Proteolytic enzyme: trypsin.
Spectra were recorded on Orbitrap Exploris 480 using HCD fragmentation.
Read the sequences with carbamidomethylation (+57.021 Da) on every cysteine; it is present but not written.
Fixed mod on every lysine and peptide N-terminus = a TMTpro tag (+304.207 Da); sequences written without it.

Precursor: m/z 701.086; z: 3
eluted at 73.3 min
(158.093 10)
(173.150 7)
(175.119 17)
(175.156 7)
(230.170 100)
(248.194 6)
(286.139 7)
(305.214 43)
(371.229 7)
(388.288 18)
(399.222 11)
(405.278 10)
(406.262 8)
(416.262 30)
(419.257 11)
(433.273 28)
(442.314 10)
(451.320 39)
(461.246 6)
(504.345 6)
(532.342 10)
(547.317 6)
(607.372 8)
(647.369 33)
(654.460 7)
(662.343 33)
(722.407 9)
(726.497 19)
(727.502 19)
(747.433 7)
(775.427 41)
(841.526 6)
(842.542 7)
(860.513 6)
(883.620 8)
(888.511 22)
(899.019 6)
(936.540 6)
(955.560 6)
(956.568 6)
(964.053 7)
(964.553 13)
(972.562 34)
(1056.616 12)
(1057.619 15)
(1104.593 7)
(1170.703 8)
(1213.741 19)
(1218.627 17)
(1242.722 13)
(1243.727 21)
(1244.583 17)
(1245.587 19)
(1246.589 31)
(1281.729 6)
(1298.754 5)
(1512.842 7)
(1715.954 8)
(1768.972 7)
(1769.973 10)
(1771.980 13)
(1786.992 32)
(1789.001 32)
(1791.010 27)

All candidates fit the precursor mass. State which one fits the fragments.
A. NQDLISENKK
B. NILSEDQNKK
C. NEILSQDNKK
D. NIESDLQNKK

A, which is NQDLISENKK. The number of matched b and y ions is 12 for A, 7 for B, 6 for C and 7 for D.

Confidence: 99%
Ion assignments: y1 451.320 | y2 883.620 | y2(2+) 442.314 | y5 1213.741 | y5(2+) 607.372 | b1 419.257 | b2 547.317 | b3 662.343 | b4 775.427 | b5 888.511 | b7 1104.593 | b8 1218.627 | a4 747.433 | a5 860.513 | whole tag 305.214